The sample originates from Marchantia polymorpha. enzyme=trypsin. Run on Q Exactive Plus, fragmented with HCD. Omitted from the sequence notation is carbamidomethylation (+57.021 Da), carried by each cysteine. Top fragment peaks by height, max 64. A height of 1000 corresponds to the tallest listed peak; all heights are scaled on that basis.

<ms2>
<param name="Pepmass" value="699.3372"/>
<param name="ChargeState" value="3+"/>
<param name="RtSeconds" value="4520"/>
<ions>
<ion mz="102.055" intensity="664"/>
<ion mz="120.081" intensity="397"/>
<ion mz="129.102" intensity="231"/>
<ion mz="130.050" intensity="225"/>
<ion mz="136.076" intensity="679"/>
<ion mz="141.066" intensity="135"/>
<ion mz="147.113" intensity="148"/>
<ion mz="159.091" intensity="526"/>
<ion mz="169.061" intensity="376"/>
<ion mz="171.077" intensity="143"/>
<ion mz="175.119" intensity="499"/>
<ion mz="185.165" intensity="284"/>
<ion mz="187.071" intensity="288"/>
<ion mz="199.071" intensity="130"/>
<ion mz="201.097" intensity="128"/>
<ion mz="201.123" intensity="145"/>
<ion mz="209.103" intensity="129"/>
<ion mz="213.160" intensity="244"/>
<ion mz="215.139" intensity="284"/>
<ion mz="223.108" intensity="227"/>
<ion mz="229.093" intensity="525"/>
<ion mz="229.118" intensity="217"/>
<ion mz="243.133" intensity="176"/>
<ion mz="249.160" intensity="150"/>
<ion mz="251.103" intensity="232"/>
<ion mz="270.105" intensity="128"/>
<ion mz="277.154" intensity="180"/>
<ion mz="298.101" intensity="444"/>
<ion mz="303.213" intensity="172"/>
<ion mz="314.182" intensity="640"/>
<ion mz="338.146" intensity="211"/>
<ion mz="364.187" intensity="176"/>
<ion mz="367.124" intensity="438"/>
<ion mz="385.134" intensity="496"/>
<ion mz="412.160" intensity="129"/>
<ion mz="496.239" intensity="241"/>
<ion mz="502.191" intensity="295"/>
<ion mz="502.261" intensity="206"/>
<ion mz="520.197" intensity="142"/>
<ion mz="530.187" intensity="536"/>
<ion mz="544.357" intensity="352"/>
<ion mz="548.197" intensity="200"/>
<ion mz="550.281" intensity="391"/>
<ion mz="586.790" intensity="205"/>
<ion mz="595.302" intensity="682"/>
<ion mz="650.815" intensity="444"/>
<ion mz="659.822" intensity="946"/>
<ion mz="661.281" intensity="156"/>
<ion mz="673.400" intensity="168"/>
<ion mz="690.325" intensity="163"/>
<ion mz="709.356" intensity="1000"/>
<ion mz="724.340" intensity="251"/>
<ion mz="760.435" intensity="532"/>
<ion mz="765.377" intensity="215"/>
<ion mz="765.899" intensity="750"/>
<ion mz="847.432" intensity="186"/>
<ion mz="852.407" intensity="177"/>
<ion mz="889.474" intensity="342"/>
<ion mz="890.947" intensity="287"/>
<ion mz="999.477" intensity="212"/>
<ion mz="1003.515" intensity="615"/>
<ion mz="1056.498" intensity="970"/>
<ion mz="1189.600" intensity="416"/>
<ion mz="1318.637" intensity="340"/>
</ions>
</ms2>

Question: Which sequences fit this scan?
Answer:
1) EGESYLVEWNESEGAIKR (0.99)

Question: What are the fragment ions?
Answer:
a1: 102.055
Imm-Y: 136.076
Imm-W: 159.091
b2-H2O: 169.061
y1: 175.119
internal LV-CO: 185.165
b2: 187.071
internal VE-CO: 201.123
internal LV: 213.160
internal SY-CO: 223.108
internal VE: 229.118
internal YL-CO: 249.160
internal SY: 251.103
internal YL: 277.154
b3-H2O: 298.101
y2: 303.213
internal SYL: 364.187
b4-H2O: 385.134
y9++: 502.261
y5: 544.357
b5-H2O: 548.197
y10-NH3++: 586.790
y10++: 595.302
y11-H2O++: 650.815
y11++: 659.822
b6-H2O: 661.281
y6: 673.400
y12++: 709.356
y7: 760.435
y13++: 765.899
y14++: 847.432
y8: 889.474
y15++: 890.947
y9: 1003.515
y10: 1189.600
y11: 1318.637

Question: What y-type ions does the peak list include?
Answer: y1, y2, y5, y6, y7, y8, y9, y10, y11, y12, y13, y14 and y15.

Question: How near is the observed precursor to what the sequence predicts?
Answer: Taking 699.3359 as the calculated m/z, the error equals +1.9 ppm.